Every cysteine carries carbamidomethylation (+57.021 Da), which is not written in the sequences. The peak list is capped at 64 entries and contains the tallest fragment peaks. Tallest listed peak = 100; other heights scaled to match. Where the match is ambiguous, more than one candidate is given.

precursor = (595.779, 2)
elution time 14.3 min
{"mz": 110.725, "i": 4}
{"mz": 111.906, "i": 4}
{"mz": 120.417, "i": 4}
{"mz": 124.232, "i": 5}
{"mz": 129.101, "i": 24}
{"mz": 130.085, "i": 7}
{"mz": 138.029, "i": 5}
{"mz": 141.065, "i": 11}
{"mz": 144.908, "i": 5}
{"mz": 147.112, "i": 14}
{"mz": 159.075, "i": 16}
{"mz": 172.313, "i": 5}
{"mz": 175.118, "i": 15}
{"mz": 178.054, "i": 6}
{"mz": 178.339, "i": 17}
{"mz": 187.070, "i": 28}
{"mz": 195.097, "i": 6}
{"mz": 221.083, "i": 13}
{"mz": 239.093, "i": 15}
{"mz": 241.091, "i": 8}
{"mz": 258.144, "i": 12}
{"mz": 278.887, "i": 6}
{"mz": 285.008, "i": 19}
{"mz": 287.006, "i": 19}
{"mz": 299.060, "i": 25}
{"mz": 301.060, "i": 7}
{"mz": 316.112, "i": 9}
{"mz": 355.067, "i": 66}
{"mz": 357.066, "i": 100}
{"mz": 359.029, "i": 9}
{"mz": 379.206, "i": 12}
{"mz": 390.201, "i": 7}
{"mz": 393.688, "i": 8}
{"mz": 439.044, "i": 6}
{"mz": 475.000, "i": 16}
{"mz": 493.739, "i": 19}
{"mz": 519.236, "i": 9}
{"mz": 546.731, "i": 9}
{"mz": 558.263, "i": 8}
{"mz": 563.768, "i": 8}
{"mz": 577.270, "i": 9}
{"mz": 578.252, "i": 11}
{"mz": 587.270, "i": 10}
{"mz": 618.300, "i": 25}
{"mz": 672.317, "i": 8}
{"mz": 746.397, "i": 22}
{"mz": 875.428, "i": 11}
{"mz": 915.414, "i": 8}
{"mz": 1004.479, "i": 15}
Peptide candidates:
- GEEEKVENEK 99%
PTMs: none; Molecular formula: C48H79N13O22; Theoretical neutral mass: 1189.5463 Da; Backbone bonds with an ion: 8 of 9; Observed mass: 1189.543 Da; Order taken from the database: G1-E2
Ion assignments: 147.112 -> y1; 390.201 -> y3; 519.236 -> y4; 618.300 -> y5; 746.397 -> y6; 875.428 -> y7; 1004.479 -> y8; 187.070 -> b2; 316.112 -> b3; 672.317 -> b6; 915.414 -> b8; 129.101 -> y1-18; 130.085 -> y1-17; 258.144 -> y2-18; 493.739 -> y8-18^2+; 558.263 -> y9-18^2+; 159.075 -> a2; 587.270 -> precursor-17^2+

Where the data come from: Sample: Arabidopsis thaliana. Peptides were generated by digestion with trypsin. Instrument used: Orbitrap Fusion Lumos. Fragmentation used: HCD.